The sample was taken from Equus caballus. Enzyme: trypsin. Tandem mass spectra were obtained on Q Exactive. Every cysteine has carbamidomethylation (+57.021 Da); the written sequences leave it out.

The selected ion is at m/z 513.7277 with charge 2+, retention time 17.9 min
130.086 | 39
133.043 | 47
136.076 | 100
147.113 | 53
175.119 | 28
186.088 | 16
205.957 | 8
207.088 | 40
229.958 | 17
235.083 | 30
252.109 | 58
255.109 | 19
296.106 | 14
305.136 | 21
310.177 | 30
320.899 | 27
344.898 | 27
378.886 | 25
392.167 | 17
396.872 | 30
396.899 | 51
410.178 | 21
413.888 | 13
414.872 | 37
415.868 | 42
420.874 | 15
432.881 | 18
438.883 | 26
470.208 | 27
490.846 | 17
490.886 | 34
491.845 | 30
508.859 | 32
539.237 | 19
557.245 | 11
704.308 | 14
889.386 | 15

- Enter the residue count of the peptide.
  8 residues in total.

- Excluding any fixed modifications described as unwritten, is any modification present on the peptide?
  No modifications to list.

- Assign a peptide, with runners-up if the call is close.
  HNASFCYK [0.99]

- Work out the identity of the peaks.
  147.113 y1, 310.177 y2, 470.208 y3, 704.308 y5, 889.386 y7, 252.109 b2, 410.178 b4, 557.245 b5, 130.086 y1-NH3, 235.083 b2-NH3, 305.136 b3-H2O, 392.167 b4-H2O, 539.237 b5-H2O, 186.088 int. NA, 133.043 immonium C(cam), 136.076 immonium Y

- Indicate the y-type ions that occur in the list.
  y1, y2, y3, y5 and y7.

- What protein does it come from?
  Sorbitol dehydrogenase (SORD, A0A9L0SY64), residues 212 to 219.